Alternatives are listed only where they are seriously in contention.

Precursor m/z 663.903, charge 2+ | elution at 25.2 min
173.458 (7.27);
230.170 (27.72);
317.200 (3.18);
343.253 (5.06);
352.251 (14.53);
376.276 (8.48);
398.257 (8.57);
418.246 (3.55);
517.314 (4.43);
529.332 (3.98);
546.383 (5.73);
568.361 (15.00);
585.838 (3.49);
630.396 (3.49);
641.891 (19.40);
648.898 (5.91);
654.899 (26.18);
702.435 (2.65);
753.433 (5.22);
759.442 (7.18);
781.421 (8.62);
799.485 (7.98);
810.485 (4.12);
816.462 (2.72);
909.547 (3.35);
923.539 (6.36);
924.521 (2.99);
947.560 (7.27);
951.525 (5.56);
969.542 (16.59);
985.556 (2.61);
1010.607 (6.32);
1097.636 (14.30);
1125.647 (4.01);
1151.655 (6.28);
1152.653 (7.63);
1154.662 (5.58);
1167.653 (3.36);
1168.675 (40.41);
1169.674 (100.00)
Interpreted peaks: no assignments
Rank 1: unknown

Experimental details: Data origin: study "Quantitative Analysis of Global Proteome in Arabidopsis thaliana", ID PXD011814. Species: Arabidopsis thaliana. Proteins were proteolysed with trypsin. Mass spectrometer: Q Exactive. Fragmentation method: HCD.